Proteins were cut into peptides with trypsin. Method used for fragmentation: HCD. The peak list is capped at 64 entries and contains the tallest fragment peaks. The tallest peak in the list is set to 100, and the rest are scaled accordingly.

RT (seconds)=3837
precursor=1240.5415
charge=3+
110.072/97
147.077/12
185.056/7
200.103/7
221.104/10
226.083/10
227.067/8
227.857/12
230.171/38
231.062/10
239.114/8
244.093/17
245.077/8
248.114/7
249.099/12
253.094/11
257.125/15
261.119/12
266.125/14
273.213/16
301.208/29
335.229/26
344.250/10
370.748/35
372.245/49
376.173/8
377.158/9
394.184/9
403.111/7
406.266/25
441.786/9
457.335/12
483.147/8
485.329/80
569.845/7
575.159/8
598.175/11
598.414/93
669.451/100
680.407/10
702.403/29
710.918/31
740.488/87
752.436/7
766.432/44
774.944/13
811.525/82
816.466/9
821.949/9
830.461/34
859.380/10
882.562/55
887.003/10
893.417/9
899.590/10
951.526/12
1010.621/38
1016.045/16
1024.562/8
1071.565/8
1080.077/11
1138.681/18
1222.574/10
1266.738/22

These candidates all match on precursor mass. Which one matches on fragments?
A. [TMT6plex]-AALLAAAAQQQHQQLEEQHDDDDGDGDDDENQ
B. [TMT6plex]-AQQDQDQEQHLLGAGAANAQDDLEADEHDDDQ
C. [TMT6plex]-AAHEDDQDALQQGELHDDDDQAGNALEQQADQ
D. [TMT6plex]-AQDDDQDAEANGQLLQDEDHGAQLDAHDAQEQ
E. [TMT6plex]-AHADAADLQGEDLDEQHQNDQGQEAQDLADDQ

A

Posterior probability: 0.99
Fragment matches:
| m/z | ion |
|---|---|
| 110.072 | imm H |
| 147.077 | y1 |
| 200.103 | int. AQ |
| 227.067 | int. DE-H2O |
| 230.171 | tag ion |
| 231.062 | int. DD |
| 244.093 | y2-NH3 |
| 245.077 | int. DE |
| 253.094 | int. HD |
| 257.125 | int. QQ |
| 261.119 | y2 |
| 266.125 | int. QH |
| 273.213 | a1 |
| 301.208 | b1 |
| 344.250 | a2 |
| 372.245 | b2 |
| 394.184 | int. QQH |
| 403.111 | int. DDDG |
| 457.335 | a3 |
| 483.147 | int. HDDD |
| 485.329 | b3 |
| 598.414 | b4 |
| 669.451 | b5 |
| 702.403 | b12²⁺ |
| 740.488 | b6 |
| 766.432 | b13²⁺ |
| 811.525 | b7 |
| 821.949 | b14-NH3²⁺ |
| 830.461 | b14²⁺ |
| 882.562 | b8 |
| 887.003 | b15²⁺ |
| 951.526 | b16²⁺ |
| 1010.621 | b9 |
| 1016.045 | b17²⁺ |
| 1071.565 | b18-NH3²⁺ |
| 1080.077 | b18²⁺ |
| 1138.681 | b10 |
| 1266.738 | b11 |